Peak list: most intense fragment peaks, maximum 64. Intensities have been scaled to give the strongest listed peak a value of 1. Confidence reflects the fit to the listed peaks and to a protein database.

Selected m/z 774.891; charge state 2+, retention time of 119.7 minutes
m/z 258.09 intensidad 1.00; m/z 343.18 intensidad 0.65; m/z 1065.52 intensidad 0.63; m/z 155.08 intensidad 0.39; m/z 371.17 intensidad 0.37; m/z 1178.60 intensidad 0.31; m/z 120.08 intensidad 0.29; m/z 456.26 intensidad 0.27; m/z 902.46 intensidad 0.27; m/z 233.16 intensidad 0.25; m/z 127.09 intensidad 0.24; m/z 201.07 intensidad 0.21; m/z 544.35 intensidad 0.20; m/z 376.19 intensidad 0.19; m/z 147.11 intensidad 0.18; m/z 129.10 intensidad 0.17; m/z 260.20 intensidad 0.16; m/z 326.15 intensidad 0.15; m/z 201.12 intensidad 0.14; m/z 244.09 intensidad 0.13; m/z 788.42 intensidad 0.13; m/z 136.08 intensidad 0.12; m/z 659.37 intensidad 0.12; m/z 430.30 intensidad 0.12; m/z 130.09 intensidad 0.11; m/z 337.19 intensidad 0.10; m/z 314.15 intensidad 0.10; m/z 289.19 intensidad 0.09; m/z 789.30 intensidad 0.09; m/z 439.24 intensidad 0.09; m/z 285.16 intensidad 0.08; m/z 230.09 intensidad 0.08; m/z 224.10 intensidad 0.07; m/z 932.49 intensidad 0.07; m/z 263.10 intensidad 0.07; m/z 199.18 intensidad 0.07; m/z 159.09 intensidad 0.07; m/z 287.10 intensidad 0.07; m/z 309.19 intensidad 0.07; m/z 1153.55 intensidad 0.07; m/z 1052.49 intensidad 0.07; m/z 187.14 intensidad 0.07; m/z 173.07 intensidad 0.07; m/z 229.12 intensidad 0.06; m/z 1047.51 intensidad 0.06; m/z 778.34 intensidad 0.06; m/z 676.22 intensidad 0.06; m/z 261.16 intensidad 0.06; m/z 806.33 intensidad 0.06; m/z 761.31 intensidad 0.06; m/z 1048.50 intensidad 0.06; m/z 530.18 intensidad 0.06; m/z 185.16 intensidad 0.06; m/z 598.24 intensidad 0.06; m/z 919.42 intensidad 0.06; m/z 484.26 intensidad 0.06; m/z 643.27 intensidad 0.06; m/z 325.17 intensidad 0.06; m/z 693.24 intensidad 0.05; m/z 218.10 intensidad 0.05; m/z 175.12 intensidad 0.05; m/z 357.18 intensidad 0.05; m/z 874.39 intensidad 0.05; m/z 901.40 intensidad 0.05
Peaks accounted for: [(147.11, "y1 +K"), (260.20, "y2 +I"), (430.30, "y4 +GI"), (544.35, "y5 +N"), (659.37, "y6 +D"), (788.42, "y7 +E"), (902.46, "y8 +N"), (1065.52, "y9 +Y"), (1178.60, "y10 +I"), (258.09, "b2 +PC[+57.0215]"), (371.17, "b3 +I"), (484.26, "b4 +I"), (129.10, "y1-18"), (130.09, "y1-17"), (1047.51, "y9-18"), (1048.50, "y9-17"), (230.09, "a2"), (343.18, "a3"), (456.26, "a4"), (244.09, "int NE"), (285.16, "int NGI"), (287.10, "int DNG"), (136.08, "immonium Y")]
Peptide: PC[+57.0215]IIYNEDNGIIK [99%]
Calculated monoisotopic mass: 1547.7654 Da | Matched intensity: 57% | Bonds covered: 10 of 12 | From protein: Large ribosomal subunit protein uL4 (RPL4, P36578) | Protein's organism: Homo sapiens | Order not shown by the fragments: P1-C2, G10-I11

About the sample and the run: Sample from Homo sapiens. Biopsies homogenized in sodium deoxycholate buffer, filter-aided trypsin digestion, ethyl acetate phase inversion cleanup; nanoLC on 50 cm C18 column, 225 min gradient, Q Exactive Plus positive mode DDA top12; technical triplicates. Conditions of this sample: material: colon mucosa biopsy; clinical group: rheumatoid arthritis, gastrointestinal healthy; method: label-free LC-MS/MS, Q Exactive Plus, positive DDA. How were the ions fragmented? By HCD.